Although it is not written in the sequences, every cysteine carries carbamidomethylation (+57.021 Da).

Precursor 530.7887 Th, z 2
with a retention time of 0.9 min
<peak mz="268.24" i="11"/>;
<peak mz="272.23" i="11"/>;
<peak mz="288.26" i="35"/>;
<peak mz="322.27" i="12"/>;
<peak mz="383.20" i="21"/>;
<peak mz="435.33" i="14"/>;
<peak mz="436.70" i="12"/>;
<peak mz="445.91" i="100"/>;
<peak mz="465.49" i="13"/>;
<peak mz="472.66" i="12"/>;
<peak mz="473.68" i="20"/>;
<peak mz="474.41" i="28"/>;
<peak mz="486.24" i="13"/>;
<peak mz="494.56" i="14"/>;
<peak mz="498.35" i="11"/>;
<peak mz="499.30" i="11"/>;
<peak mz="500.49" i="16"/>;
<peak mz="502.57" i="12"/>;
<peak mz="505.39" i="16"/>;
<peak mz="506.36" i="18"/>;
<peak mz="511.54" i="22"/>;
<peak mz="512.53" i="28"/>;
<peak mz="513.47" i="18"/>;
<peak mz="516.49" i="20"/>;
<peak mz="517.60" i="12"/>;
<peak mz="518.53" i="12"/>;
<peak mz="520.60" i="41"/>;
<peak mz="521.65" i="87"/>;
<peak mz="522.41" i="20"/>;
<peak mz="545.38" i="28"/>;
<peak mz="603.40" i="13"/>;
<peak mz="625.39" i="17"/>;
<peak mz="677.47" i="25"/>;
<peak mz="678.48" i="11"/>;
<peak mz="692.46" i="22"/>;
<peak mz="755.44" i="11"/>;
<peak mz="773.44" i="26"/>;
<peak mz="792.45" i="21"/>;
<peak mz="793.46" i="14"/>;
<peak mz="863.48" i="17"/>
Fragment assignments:
  268.24 b3
  288.26 y2
  445.91 y8^2+
  474.41 y4 or y9^2+
  498.35 b5-18
  516.49 b5
  521.65 prec-18^2+
  545.38 y5
  692.46 y6
  755.44 b8-18
  773.44 b8
  793.46 y7
Putative IDs: {"LGPTFAADIR": "confident"}
Chemical formula: C48H77N13O14 | Precursor error: -8.0 ppm | Precursor neutral mass: 1059.563 Da | Order not fixed by the main ion series: L1-G2, A6-D8, I9-R10

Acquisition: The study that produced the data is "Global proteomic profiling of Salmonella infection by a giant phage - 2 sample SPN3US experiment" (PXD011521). The peptides result from digestion with trypsin. Tandem mass spectra were obtained on LTQ Orbitrap Velos. Fragment masses are of low resolution, good to about 0.5 m/z.